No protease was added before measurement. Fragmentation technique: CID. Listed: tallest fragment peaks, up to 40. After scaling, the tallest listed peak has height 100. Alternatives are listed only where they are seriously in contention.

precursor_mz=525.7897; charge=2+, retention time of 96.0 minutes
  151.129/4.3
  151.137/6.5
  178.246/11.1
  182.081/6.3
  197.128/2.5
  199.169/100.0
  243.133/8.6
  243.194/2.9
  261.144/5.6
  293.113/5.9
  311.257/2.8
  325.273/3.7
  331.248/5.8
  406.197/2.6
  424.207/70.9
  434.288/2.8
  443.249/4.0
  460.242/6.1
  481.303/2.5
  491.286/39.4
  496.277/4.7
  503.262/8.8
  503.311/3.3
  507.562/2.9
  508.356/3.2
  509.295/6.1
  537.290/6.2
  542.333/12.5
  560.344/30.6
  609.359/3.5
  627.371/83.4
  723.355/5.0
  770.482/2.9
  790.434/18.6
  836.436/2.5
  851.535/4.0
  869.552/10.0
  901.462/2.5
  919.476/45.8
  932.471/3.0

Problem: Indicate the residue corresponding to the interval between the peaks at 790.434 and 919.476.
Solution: Taking the difference yields 129.042, in agreement with glutamate (E), residue mass 129.043.

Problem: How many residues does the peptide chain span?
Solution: Residue count: 9.

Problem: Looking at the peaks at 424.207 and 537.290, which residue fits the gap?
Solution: A gap of 113.083 fits leucine or isoleucine (L/I), residue mass 113.084.

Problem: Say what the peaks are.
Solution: 261.144 -> y2 +EI, 424.207 -> y3 +Y, 537.290 -> y4 +L, 723.355 -> y6 +DA, 836.436 -> y7 +L, 443.249 -> b4, 627.371 -> b6 +AL, 790.434 -> b7 +Y, 919.476 -> b8 +E, 243.133 -> y2-H2O, 406.197 -> y3-H2O, 197.128 -> b2-H2O, 496.277 -> b5-H2O, 609.359 -> b6-H2O, 901.462 -> b8-H2O, 293.113 -> internal-YE

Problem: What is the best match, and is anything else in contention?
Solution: TLLDALYEI
Probability correct: 99%

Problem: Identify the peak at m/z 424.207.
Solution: mz=424.207; ion=y3; description=the last 3 residues (YEI), charge 1+

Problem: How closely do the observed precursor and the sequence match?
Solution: A theoretical m/z of 525.7895 puts the error at +0.4 ppm.